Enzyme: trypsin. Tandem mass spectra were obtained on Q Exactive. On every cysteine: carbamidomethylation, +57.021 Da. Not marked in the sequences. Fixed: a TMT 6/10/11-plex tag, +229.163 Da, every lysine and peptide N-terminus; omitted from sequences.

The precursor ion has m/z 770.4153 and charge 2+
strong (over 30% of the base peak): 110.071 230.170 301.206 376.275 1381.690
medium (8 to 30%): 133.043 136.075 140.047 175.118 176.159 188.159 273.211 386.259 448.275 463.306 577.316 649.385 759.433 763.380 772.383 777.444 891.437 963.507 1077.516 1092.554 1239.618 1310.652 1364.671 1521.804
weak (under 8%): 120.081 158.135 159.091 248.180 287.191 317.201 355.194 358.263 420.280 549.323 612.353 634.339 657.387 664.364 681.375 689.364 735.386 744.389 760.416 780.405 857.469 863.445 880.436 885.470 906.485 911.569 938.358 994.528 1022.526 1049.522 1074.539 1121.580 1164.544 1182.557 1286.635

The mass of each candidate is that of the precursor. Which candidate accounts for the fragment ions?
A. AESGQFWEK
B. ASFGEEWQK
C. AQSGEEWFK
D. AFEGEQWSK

Which one? D, AFEGEQWSK.

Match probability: 0.99
Marked peaks: Imm-F 120.081 | Imm-W 159.091 | whole tag 230.170 | a1 273.211 | b1 301.206 | y1-H2O 358.263 | y1 376.275 | a2 420.280 | b2 448.275 | y2 463.306 | a3 549.323 | b3 577.316 | b4 634.339 | y3 649.385 | a5 735.386 | y4-H2O 759.433 | y4-NH3 760.416 | b5 763.380 | y4 777.444 | a6 863.445 | b6 891.437 | y5 906.485 | y6 963.507 | a7 1049.522 | y7-H2O 1074.539 | b7 1077.516 | y7 1092.554 | b8 1164.544 | y8 1239.618